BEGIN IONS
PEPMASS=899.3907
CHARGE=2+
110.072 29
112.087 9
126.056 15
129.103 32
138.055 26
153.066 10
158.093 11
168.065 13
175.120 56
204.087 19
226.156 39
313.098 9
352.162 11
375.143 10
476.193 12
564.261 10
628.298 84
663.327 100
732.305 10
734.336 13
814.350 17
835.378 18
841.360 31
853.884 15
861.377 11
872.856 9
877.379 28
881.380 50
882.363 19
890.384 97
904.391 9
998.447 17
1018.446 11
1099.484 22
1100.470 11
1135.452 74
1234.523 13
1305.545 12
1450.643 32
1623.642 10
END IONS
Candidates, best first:
  (ac)-QC(cam)PDRTYGDVATGC(cam)R 0.70
Neutral mass: 1796.767 Da
Annotated peaks: 663.327 = y6, 890.384 = precursor-H2O++, 628.298 = y11++, 1135.452 = b9, 175.120 = y1, 1450.643 = y13-NH3, 1099.484 = y10, 835.378 = y8, 998.447 = y9, 814.350 = y14++, 734.336 = y13++, 1234.523 = b10, 476.193 = y4-NH3, 1305.545 = b11, 158.093 = y1-NH3, 732.305 = b13++, 375.143 = y3-NH3, 1623.642 = b14, 564.261 = y5, 313.098 = b2-H2O, 112.087 = imm R-NH3

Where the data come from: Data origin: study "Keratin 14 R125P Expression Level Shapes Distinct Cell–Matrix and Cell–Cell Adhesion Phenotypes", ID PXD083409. Source organism: Homo sapiens. Sample details: material: integrin adhesion complexes from keratinocytes; time: 72 h culture; extract: DTBP-crosslinked integrin adhesion complex isolation, in-gel trypsin digestion. Protease for the digest: trypsin. Run on Q Exactive HF.